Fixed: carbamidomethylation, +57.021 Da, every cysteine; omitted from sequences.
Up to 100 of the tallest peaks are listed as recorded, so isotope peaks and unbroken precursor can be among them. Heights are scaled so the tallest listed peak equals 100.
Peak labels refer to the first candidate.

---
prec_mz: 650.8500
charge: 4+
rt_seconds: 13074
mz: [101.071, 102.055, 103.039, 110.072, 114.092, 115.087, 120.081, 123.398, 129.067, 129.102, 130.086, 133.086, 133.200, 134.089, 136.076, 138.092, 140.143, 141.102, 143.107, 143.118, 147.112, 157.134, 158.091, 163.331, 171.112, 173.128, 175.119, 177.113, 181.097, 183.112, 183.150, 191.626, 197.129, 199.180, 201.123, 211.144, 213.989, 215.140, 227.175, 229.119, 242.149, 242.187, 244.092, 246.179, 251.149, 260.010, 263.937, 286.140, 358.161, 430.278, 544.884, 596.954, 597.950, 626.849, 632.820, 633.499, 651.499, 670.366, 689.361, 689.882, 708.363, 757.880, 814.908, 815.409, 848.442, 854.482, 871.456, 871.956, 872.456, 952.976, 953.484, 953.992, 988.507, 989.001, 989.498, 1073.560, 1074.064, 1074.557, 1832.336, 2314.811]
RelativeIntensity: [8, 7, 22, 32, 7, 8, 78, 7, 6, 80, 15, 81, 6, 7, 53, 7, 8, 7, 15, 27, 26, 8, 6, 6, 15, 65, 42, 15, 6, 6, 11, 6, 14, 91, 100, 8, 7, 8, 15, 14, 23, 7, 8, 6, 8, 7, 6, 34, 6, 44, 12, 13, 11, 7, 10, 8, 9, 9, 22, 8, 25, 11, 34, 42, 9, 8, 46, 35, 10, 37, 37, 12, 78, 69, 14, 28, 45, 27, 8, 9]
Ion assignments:
y1 +R: 175.119
y4 +IAA: 430.278
y6 +YD: 708.363
y11^2: 632.820
y12^2 +L: 689.361
y13^2 +H: 757.880
y14^2 +N: 814.908
y15^2 +I: 871.456
y16^2 +Y: 952.976
y17^2 +A: 988.507
y19^2 +GL: 1073.560
b2 +IL: 227.175
y1-NH3: 158.091
a2: 199.180
int GLA: 242.149
int DIG: 286.140
immonium E: 102.055
immonium H: 110.072
immonium Y: 136.076
y14^2 iso1: 815.409
y15^2 iso1: 871.956
y15^2 iso2: 872.456
y16^2 iso1: 953.484
y16^2 iso2: 953.992
y17^2 iso1: 989.001
y17^2 iso2: 989.498
y19^2 iso1: 1074.064
y19^2 iso2: 1074.557
Leading candidate: ILDIGLAYINHLVERGDYDIAAR
Confidence in the match: 99%
Formula: C117H186N32O35
Theoretical neutral mass: 2599.3758 Da
Share of listed intensity explained: 52%
From protein: Vacuolar protein sorting-associated protein 41 homolog (VPS41, P49754)
Residues: 394-416
Order taken from the database: D3-I4, G5-L6, V13-D17, Y18-D19, I20-A22

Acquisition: Taxon: Homo sapiens. The sample: material: primary fibroblasts; treatment: untreated control; extract: nuclear protein fraction; method: LC-MS/MS Q Exactive, data-dependent, label-free. enzyme=trypsin. The spectra were recorded with HCD fragmentation.